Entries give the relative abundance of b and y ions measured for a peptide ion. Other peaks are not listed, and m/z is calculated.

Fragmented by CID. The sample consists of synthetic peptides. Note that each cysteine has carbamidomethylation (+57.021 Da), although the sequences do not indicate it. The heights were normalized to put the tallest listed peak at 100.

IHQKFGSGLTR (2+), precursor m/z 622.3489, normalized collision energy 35
-----
175.119 Th / 0.2 <y1>
251.150 Th / 54.8 <b2>
267.156 Th / 0.3 <y5²⁺>
276.167 Th / 2.1 <y2>
356.200 Th / 0.6 <b6²⁺>
369.201 Th / 0.8 <y7²⁺>
379.209 Th / 30.2 <b3>
389.251 Th / 1.1 <y3>
399.716 Th / 0.3 <b7²⁺>
428.227 Th / 0.2 <b8²⁺>
433.248 Th / 0.3 <y8²⁺>
446.272 Th / 5.7 <y4>
484.769 Th / 0.6 <b9²⁺>
497.277 Th / 9.0 <y9²⁺>
507.304 Th / 7.8 <b4>
533.304 Th / 6.8 <y5>
565.807 Th / 76.8 <y10²⁺>
590.326 Th / 37.5 <y6>
654.372 Th / 7.5 <b5>
711.394 Th / 3.1 <b6>
737.394 Th / 64.6 <y7>
798.426 Th / 2.0 <b7>
855.447 Th / 1.3 <b8>
865.489 Th / 60.1 <y8>
968.531 Th / 1.9 <b9>
993.548 Th / 100.0 <y9>
1069.579 Th / 4.2 <b10>
1130.607 Th / 0.4 <y10>
-----

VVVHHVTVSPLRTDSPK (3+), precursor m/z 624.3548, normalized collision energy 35
-----
199.144 Th / 5.7 <b2>
218.139 Th / 0.1 <b4²⁺>
223.616 Th / 0.2 <y4²⁺>
244.166 Th / 4.2 <y2>
274.140 Th / 0.3 <y5²⁺>
286.669 Th / 0.3 <b5²⁺>
298.213 Th / 1.4 <b3>
331.198 Th / 20.9 <y3>
336.203 Th / 2.0 <b6²⁺>
352.190 Th / 0.2 <y6²⁺>
386.727 Th / 2.1 <b7²⁺>
435.271 Th / 12.1 <b4>
436.261 Th / 4.9 <b8²⁺>
446.225 Th / 1.2 <y4>
457.259 Th / 5.8 <y8²⁺>
479.777 Th / 9.6 <b9²⁺>
500.775 Th / 9.2 <y9²⁺>
528.303 Th / 2.5 <b10²⁺>
547.272 Th / 7.2 <y5>
550.309 Th / 7.5 <y10²⁺>
572.330 Th / 12.3 <b5>
600.833 Th / 22.1 <y11²⁺>
662.896 Th / 2.5 <b12²⁺>
671.399 Th / 13.8 <b6>
703.373 Th / 2.2 <y6>
713.420 Th / 0.6 <b13²⁺>
718.896 Th / 100.0 <y13²⁺>
770.933 Th / 64.0 <b14²⁺>
772.446 Th / 13.5 <b7>
787.426 Th / 50.8 <y14²⁺>
814.449 Th / 16.5 <b15²⁺>
816.457 Th / 1.8 <y7>
836.960 Th / 53.6 <y15²⁺>
862.976 Th / 3.1 <b16²⁺>
871.515 Th / 9.7 <b8>
886.494 Th / 3.7 <y16²⁺>
913.510 Th / 8.3 <y8>
958.547 Th / 2.9 <b9>
1000.542 Th / 5.3 <y9>
1055.600 Th / 0.3 <b10>
1099.611 Th / 2.1 <y10>
1168.684 Th / 0.3 <b11>
1200.658 Th / 6.5 <y11>
1299.727 Th / 1.7 <y12>
1436.786 Th / 0.2 <y13>
-----

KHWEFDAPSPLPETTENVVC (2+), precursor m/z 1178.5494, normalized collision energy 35
-----
377.185 Th / 0.3 <y3>
452.240 Th / 0.5 <b3>
491.228 Th / 0.6 <y4>
581.283 Th / 1.2 <b4>
598.280 Th / 0.1 <b10²⁺>
620.271 Th / 0.3 <y5>
721.319 Th / 0.6 <y6>
728.352 Th / 2.1 <b5>
818.394 Th / 0.3 <b14²⁺>
822.366 Th / 1.2 <y7>
843.378 Th / 21.9 <b6>
914.416 Th / 18.4 <b7>
933.439 Th / 1.1 <b16²⁺>
951.409 Th / 0.9 <y8>
990.460 Th / 7.5 <b17²⁺>
1011.468 Th / 1.7 <b8>
1039.995 Th / 53.1 <b18²⁺>
1048.462 Th / 23.3 <y9>
1089.529 Th / 100.0 <b19²⁺>
1098.500 Th / 12.6 <b9>
1114.502 Th / 1.0 <y19²⁺>
1195.553 Th / 0.5 <b10>
1258.598 Th / 7.2 <y11>
1308.637 Th / 34.2 <b11>
1345.630 Th / 1.6 <y12>
1405.690 Th / 1.0 <b12>
1442.683 Th / 17.1 <y13>
1513.720 Th / 17.8 <y14>
1534.733 Th / 4.7 <b13>
1628.747 Th / 2.0 <y15>
1635.780 Th / 1.0 <b14>
1736.828 Th / 0.9 <b15>
1775.816 Th / 1.6 <y16>
1865.870 Th / 1.9 <b16>
1904.858 Th / 0.6 <y17>
1979.913 Th / 0.4 <b17>
-----

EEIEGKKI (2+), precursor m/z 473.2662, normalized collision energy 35
-----
223.160 Th / 4.7 <y4²⁺>
259.092 Th / 11.1 <b2>
260.197 Th / 10.8 <y2>
344.224 Th / 13.3 <y6²⁺>
372.177 Th / 4.2 <b3>
388.292 Th / 2.9 <y3>
407.719 Th / 48.1 <b7²⁺>
408.745 Th / 16.1 <y7²⁺>
445.313 Th / 24.7 <y4>
501.219 Th / 3.9 <b4>
558.241 Th / 2.2 <b5>
574.356 Th / 17.9 <y5>
686.336 Th / 4.5 <b6>
687.440 Th / 23.3 <y6>
814.430 Th / 100.0 <b7>
816.483 Th / 2.6 <y7>
-----

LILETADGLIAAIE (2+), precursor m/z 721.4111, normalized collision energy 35
-----
227.175 Th / 2.6 <b2>
261.145 Th / 19.4 <y2>
332.182 Th / 7.1 <y3>
340.259 Th / 4.1 <b3>
403.219 Th / 15.8 <y4>
469.302 Th / 13.3 <b4>
516.303 Th / 10.8 <y5>
570.350 Th / 10.6 <b5>
629.387 Th / 7.9 <y6>
641.387 Th / 18.3 <b6>
686.408 Th / 4.4 <y7>
756.414 Th / 1.1 <b7>
801.435 Th / 18.1 <y8>
813.435 Th / 4.3 <b8>
872.472 Th / 11.4 <y9>
926.519 Th / 11.5 <b9>
973.520 Th / 24.3 <y10>
1039.603 Th / 32.5 <b10>
1102.563 Th / 7.7 <y11>
1110.641 Th / 23.0 <b11>
1181.678 Th / 100.0 <b12>
1215.647 Th / 0.5 <y12>
1294.762 Th / 18.1 <b13>
1328.731 Th / 0.2 <y13>
-----

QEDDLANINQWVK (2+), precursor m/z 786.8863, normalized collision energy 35
-----
246.181 Th / 3.1 <y2>
258.108 Th / 3.5 <b2>
373.135 Th / 3.1 <b3>
394.227 Th / 0.1 <y6²⁺>
432.261 Th / 16.7 <y3>
451.248 Th / 0.3 <y7²⁺>
488.162 Th / 4.8 <b4>
543.309 Th / 6.1 <y9²⁺>
560.319 Th / 14.1 <y4>
600.822 Th / 1.1 <y10²⁺>
601.246 Th / 12.1 <b5>
658.336 Th / 3.3 <y11²⁺>
672.284 Th / 14.2 <b6>
674.362 Th / 84.1 <y5>
722.857 Th / 4.2 <y12²⁺>
786.326 Th / 0.1 <b7>
787.446 Th / 0.3 <y6>
899.411 Th / 10.4 <b8>
901.489 Th / 100.0 <y7>
972.526 Th / 84.2 <y8>
1013.453 Th / 3.9 <b9>
1085.610 Th / 19.6 <y9>
1141.512 Th / 6.1 <b10>
1200.637 Th / 7.9 <y10>
1315.664 Th / 17.2 <y11>
1327.591 Th / 3.9 <b11>
1426.660 Th / 10.2 <b12>
1444.707 Th / 1.0 <y12>
-----

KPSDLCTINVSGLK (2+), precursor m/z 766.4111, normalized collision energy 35
-----
226.155 Th / 10.6 <b2>
260.197 Th / 4.7 <y2>
313.187 Th / 1.6 <b3>
317.218 Th / 11.6 <y3>
401.692 Th / 0.3 <b7²⁺>
404.250 Th / 30.6 <y4>
416.250 Th / 0.5 <y8²⁺>
428.214 Th / 16.7 <b4>
458.234 Th / 0.6 <b8²⁺>
496.266 Th / 2.9 <y9²⁺>
503.319 Th / 11.9 <y5>
515.255 Th / 1.5 <b9²⁺>
541.298 Th / 15.0 <b5>
552.808 Th / 0.6 <y10²⁺>
564.790 Th / 3.1 <b10²⁺>
608.306 Th / 1.1 <b11²⁺>
610.321 Th / 2.2 <y11²⁺>
617.362 Th / 35.7 <y6>
636.816 Th / 5.3 <b12²⁺>
653.837 Th / 1.9 <y12²⁺>
693.358 Th / 13.8 <b13²⁺>
701.329 Th / 13.6 <b6>
702.364 Th / 100.0 <y13²⁺>
730.446 Th / 19.5 <y7>
802.376 Th / 6.2 <b7>
831.493 Th / 35.1 <y8>
915.460 Th / 19.2 <b8>
991.524 Th / 58.3 <y9>
1029.503 Th / 9.7 <b9>
1104.608 Th / 55.2 <y10>
1128.572 Th / 21.0 <b10>
1215.604 Th / 9.4 <b11>
1219.635 Th / 28.7 <y11>
1272.625 Th / 14.8 <b12>
1306.667 Th / 50.3 <y12>
1385.709 Th / 21.7 <b13>
1403.720 Th / 36.8 <y13>
-----

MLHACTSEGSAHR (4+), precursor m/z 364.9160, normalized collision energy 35
-----
128.410 Th / 0.1 <y3³⁺>
156.593 Th / 1.2 <y2²⁺>
175.119 Th / 1.4 <y1>
176.428 Th / 0.1 <y5³⁺>
191.599 Th / 0.1 <b3²⁺>
192.111 Th / 1.0 <y3²⁺>
219.442 Th / 0.2 <y6³⁺>
227.118 Th / 0.8 <b4²⁺>
235.627 Th / 2.5 <y4²⁺>
245.132 Th / 0.7 <b2>
248.453 Th / 0.7 <y7³⁺>
264.138 Th / 8.7 <y5²⁺>
282.135 Th / 0.8 <y8³⁺>
307.133 Th / 1.8 <b5²⁺>
312.178 Th / 4.5 <y2>
328.659 Th / 3.9 <y6²⁺>
335.479 Th / 1.6 <y9³⁺>
357.657 Th / 0.6 <b6²⁺>
359.158 Th / 0.1 <y10³⁺>
372.175 Th / 3.9 <y7²⁺>
382.191 Th / 2.0 <b3>
383.215 Th / 4.3 <y3>
401.173 Th / 0.9 <b7²⁺>
404.844 Th / 10.6 <y11³⁺>
422.699 Th / 10.4 <y8²⁺>
428.182 Th / 0.7 <b12³⁺>
442.539 Th / 100.0 <y12³⁺>
453.228 Th / 0.5 <b4>
465.694 Th / 1.6 <b8²⁺>
470.247 Th / 1.6 <y4>
494.205 Th / 0.9 <b9²⁺>
502.714 Th / 1.9 <y9²⁺>
527.268 Th / 4.9 <y5>
537.721 Th / 0.3 <b10²⁺>
538.233 Th / 7.2 <y10²⁺>
573.239 Th / 0.1 <b11²⁺>
606.762 Th / 0.2 <y11²⁺>
613.258 Th / 0.5 <b5>
656.311 Th / 1.1 <y6>
663.304 Th / 0.1 <y12²⁺>
714.306 Th / 0.5 <b6>
743.343 Th / 0.3 <y7>
801.338 Th / 0.2 <b7>
844.391 Th / 0.1 <y8>
930.381 Th / 0.1 <b8>
987.402 Th / 0.1 <b9>
1075.458 Th / 0.1 <y10>
-----